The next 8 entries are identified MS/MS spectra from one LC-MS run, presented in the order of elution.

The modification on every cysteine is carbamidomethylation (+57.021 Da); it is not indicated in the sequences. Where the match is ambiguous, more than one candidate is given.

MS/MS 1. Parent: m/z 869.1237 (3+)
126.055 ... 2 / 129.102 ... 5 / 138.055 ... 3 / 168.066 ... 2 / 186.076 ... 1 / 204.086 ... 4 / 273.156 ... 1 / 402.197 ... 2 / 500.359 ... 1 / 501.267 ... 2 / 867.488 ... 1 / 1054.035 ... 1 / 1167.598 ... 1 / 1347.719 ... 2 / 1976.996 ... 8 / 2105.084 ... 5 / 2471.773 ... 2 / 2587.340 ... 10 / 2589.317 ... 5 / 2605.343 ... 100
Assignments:
500.359: y4
1347.719: y11
2105.084: y18
273.156: b3 +SGK
402.197: b4 +E
501.267: b5 +V
1976.996: b18
2605.343: precursor
Proposed peptide: SGKEVKGEEKGENQNSKFEVRLL
ID confidence: probable
Chemical formula: C111H185N33O39 | Protein match: Secretogranin-1 (Chgb, P16014) | Location: 64-86 | Protein's organism: Mus musculus

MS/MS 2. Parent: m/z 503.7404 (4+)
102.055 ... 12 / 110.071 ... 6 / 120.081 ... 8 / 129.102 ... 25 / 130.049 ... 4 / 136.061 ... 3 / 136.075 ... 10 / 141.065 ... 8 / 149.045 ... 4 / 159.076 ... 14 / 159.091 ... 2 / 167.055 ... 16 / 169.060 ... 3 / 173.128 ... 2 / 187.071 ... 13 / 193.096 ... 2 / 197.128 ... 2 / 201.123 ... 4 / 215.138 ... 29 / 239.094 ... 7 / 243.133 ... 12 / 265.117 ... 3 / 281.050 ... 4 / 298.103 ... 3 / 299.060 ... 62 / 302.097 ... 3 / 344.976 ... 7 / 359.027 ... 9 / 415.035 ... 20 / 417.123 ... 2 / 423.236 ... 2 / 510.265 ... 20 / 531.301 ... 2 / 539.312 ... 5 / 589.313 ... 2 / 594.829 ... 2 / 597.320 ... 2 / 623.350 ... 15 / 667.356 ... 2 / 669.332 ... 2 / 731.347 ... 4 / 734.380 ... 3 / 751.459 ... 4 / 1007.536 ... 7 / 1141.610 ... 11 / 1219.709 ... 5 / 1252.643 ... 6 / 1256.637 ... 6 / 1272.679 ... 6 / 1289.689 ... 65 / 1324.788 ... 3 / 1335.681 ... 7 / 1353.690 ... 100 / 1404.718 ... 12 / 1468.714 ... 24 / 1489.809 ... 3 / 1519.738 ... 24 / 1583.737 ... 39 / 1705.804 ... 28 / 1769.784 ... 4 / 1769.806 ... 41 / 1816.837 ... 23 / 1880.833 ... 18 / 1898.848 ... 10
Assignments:
423.236: y3 +FRT
510.265: y4 +S
623.350: y5 +L
1141.610: y9
1256.637: y10 +D
1353.690: y11 +P
1468.714: y12 +D
1583.737: y13 +D
1769.806: y15 +GE
1898.848: y16 +E
243.133: b2 +LE
102.055: y1-H2O
1289.689: y11-CH4SO
1335.681: y11-H2O
1404.718: y12-CH4SO
1519.738: y13-CH4SO
1705.804: y15-CH4SO
1880.833: y16-H2O
215.138: a2
159.076: int EG-CO
169.060: int EG-H2O
173.128: int LS-CO
187.071: int EG
201.123: int LS
302.097: int GED
417.123: int GEDD
731.347: int PDRSM(+15.99)K
120.081: imm(F)
Proposed peptide: LEGEDDPDRSM(+15.99)KLSFRT
ID confidence: secure
Chemical formula: C83H134N24O32S | Protein match: Chromogranin-A (Chga, P26339) | Location: 374-390 | Protein's organism: Mus musculus

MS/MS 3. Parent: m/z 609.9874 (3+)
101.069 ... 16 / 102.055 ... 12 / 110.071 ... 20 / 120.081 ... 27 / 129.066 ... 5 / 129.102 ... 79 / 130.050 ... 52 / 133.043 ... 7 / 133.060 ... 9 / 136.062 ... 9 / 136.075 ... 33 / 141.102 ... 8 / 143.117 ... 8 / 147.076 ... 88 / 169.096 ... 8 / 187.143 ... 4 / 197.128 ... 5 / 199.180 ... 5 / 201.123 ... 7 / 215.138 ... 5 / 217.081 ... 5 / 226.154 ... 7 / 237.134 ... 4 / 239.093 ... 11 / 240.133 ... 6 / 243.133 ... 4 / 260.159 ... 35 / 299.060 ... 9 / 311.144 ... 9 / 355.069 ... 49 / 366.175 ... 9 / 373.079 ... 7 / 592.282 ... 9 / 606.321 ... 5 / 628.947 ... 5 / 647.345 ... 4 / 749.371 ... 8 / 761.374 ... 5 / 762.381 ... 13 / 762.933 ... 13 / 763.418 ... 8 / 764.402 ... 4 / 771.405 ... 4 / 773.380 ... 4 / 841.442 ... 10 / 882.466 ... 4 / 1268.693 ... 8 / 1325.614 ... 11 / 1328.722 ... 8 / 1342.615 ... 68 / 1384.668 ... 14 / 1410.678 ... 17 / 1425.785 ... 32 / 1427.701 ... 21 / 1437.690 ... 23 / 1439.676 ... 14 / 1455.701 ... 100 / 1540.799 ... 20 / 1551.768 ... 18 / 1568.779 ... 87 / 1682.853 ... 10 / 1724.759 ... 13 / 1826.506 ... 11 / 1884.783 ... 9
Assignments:
147.076: y1 +Q
260.159: y2 +L
169.096: b2 +AP
882.466: b9
1342.615: b13
1455.701: b14 +L
1568.779: b15 +L
841.442: b16(2+) +L
129.066: y1-H2O
130.050: y1-NH3
243.133: y2-NH3
1437.690: b14-H2O
1551.768: b15-NH3
141.102: a2
1427.701: a14
1540.799: a15
217.081: int SE
226.154: int PK
101.069: imm(Q)
102.055: imm(E)
Proposed peptide: APKGGSKQQSEEDLLLQ
ID confidence: probable
Chemical formula: C77H130N22O29 | Protein match: Translocon-associated protein subunit gamma (Ssr3, Q9DCF9) | Location: 2-18 | Protein's organism: Mus musculus

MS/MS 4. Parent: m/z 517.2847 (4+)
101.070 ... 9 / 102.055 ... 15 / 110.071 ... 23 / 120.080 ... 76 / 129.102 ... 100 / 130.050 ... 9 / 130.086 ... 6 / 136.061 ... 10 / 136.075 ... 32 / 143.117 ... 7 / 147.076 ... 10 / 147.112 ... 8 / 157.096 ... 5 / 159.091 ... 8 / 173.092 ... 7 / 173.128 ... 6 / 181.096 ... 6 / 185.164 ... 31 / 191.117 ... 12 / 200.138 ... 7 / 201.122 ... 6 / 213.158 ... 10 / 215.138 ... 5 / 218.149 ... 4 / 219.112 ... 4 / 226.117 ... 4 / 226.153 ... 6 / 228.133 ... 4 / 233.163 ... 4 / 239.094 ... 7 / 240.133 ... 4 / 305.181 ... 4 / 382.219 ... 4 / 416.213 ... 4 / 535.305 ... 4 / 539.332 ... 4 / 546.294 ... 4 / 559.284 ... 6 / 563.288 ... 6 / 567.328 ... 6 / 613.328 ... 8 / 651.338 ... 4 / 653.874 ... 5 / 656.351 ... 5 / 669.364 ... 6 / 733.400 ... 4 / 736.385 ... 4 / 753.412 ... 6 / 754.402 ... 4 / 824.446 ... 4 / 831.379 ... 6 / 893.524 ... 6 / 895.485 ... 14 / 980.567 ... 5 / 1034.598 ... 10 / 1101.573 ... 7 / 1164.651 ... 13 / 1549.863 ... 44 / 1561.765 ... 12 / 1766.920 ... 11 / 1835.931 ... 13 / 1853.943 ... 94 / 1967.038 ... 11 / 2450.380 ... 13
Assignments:
382.219: y4
567.328: y6 +GK
753.412: y7 +W
824.446: y8 +A
895.485: y9 +A
669.364: y13(2+)
1766.920: y17
1853.943: y18 +S
1967.038: y19 +L
656.351: y19(3+)
213.158: b2 +VL
736.385: y7-NH3
1835.931: y18-H2O
613.328: b12-NH3(2+)
185.164: a2
228.133: int IGG
102.055: imm(E)
110.071: imm(H)
159.091: imm(W)
Proposed peptide: VLSGEDKSNIKAAWGKIGGH-(-0.98)
ID confidence: probable
Chemical formula: C91H148N28O27

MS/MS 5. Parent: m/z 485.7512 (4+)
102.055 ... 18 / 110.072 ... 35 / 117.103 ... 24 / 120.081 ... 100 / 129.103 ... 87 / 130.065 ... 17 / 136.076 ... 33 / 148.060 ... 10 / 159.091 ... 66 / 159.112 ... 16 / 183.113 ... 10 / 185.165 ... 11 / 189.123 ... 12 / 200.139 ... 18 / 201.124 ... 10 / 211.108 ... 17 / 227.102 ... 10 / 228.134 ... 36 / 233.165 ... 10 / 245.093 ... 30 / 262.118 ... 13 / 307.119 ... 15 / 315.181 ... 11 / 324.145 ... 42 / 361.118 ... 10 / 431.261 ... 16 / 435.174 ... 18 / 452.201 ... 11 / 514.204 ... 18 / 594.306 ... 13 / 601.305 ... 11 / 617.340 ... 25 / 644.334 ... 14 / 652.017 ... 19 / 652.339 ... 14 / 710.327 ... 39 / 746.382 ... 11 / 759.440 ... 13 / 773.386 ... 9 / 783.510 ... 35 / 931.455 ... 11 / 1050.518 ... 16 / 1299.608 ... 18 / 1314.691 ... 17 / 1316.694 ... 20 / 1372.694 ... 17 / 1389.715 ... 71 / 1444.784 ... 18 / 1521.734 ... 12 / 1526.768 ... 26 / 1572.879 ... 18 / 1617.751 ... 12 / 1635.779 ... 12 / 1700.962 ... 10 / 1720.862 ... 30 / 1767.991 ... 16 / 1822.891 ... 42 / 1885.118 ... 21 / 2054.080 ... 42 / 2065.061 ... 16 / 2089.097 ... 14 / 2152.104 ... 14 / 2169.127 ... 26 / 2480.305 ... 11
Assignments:
189.123: y2 +LG
431.261: y4 +KN
617.340: y5 +W
746.382: y6 +E
1389.715: y12
1526.768: y13 +H
228.134: b2 +VQ
1372.694: y12-NH3
1822.891: y15-H2O
211.108: b2-NH3
200.139: a2
452.201: int QWH
102.055: imm(E)
110.072: imm(H)
120.081: imm(F)
159.091: imm(W)
Proposed peptide: VQWHPEKAAFEWKNLG
ID confidence: probable
Chemical formula: C92H130N24O23 | Protein match: Gamma-glutamyl hydrolase (Ggh, Q9Z0L8) | Location: 240-255 | Protein's organism: Mus musculus

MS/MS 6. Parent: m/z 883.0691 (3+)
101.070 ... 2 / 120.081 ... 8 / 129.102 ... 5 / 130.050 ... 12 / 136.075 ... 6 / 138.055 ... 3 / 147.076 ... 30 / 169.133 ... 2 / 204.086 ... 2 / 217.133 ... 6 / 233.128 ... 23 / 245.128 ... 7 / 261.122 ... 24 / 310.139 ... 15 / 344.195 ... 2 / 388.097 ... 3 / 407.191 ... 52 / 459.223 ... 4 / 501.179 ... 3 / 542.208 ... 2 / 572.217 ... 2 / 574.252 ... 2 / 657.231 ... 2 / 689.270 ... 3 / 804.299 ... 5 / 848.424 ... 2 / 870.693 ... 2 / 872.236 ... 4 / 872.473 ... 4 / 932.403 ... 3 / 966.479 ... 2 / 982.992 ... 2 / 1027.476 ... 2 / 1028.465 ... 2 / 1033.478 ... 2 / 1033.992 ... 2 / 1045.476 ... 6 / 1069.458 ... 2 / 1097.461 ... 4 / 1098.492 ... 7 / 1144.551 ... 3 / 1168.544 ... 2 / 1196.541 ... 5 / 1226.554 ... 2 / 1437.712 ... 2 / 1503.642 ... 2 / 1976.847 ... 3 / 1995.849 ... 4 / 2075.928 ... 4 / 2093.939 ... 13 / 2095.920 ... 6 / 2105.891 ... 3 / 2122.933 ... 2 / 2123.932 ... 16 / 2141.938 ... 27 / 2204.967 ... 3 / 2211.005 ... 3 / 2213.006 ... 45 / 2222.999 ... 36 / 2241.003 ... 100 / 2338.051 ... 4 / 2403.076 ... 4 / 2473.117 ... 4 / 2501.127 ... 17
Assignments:
147.076: y1 +Q
310.139: y2 +Y
407.191: y3 +P
1226.554: y10
1503.642: y13 +GGY
2403.076: y21
245.128: b2 +FP
344.195: b3 +V
459.223: b4 +D
574.252: b5 +D
689.270: b6 +D
804.299: b7 +D
932.403: b8 +K
1045.476: b9 +I
1144.551: b10 +V
2141.938: b19
2241.003: b20 +V
2338.051: b21 +P
2501.127: b22 +Y
130.050: y1-NH3
1027.476: b9-H2O
1028.465: b9-NH3
2123.932: b19-H2O
2222.999: b20-H2O
217.133: a2
2213.006: a20
2473.117: a22
233.128: int PY-CO
261.122: int PY
542.208: int PVDDD
657.231: int PVDDDD
101.070: imm(Q)
120.081: imm(F)
136.075: imm(Y)
Proposed peptide: FPVDDDDKIVGGYTCRESSVPYQ
ID confidence: secure
Chemical formula: C115H171N29O41S | Protein match: Anionic trypsin-2 (Prss2, P07146) | Location: 16-38 | Protein's organism: Mus musculus

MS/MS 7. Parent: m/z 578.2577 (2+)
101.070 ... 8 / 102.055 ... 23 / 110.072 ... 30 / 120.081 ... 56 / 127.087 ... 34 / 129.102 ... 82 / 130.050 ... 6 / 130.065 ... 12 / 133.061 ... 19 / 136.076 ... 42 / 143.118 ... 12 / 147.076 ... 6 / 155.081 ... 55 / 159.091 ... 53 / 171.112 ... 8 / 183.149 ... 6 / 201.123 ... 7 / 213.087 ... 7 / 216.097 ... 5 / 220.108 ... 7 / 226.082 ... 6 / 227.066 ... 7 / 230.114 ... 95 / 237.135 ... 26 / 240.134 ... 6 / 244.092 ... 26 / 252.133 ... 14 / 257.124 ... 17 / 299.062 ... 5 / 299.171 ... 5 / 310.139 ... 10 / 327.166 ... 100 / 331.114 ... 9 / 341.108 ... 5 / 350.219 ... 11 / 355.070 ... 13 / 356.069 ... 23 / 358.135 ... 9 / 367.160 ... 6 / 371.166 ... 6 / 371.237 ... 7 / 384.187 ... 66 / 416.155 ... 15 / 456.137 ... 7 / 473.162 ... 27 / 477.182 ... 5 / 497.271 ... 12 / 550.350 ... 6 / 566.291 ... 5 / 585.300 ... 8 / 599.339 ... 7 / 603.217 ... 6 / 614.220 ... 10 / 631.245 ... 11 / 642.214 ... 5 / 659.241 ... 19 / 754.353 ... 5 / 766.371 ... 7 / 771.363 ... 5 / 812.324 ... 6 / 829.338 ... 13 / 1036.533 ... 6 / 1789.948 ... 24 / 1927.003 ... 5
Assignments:
133.061: y1 +N
230.114: y2 +P
327.166: y3 +P
384.187: y4 +G
497.271: y5 +I
244.092: b2 +DQ
358.135: b3 +N
473.162: b4 +D
659.241: b5 +W
829.338: b7 +IG
213.087: y2-NH3
310.139: y3-NH3
367.160: y4-NH3
226.082: b2-H2O
227.066: b2-NH3
341.108: b3-NH3
456.137: b4-NH3
642.214: b5-NH3
812.324: b7-NH3
216.097: a2
631.245: a5
127.087: int GP-CO
143.118: int IG-CO
155.081: int GP
171.112: int IG
252.133: int GPP
416.155: int NDW
101.070: imm(Q)
159.091: imm(W)
Proposed peptide: DQNDWIGPPN
ID confidence: secure
Chemical formula: C50H70N14O18

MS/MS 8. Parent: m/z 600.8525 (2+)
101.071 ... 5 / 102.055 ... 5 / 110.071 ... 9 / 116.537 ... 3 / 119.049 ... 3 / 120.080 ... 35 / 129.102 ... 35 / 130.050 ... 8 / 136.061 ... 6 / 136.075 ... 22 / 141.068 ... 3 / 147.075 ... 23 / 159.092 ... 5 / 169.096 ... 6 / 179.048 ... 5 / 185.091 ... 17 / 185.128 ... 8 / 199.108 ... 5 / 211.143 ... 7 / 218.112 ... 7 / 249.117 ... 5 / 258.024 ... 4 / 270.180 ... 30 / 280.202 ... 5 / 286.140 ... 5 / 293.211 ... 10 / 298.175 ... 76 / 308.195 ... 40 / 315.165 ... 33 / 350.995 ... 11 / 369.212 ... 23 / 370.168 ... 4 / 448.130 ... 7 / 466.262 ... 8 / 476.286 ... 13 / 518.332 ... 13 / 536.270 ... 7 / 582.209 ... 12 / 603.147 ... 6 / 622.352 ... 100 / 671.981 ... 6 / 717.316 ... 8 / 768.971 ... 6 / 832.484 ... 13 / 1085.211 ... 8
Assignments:
147.075: y1 +Q
218.112: y2 +A
315.165: y3 +P
622.352: y6 +PPL
832.484: y8 +PL
185.091: b2 +(+42.01)-AA
298.175: b3 +L
369.212: b4 +A
466.262: b5 +P
130.050: y1-NH3
270.180: a3
169.096: int AP
185.128: int AL
211.143: int PL
308.195: int PLP
476.286: int PPLPA
518.332: int PLPPL
101.071: imm(Q)
Proposed peptide: (+42.01)-AALAPLPPLPAQ
ID confidence: secure
Chemical formula: C57H93N13O15 | Protein match: Vacuolar protein sorting-associated protein VTA1 homolog (Vta1, Q9CR26) | Location: 2-13 | Protein's organism: Mus musculus

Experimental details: Sample organism: Mus musculus. Experimental condition: extract: 80% acetonitrile supernatant, HLB solid phase extraction, reduced and alkylated peptides. These peptides were analyzed without prior protease digestion. MS used: Q Exactive.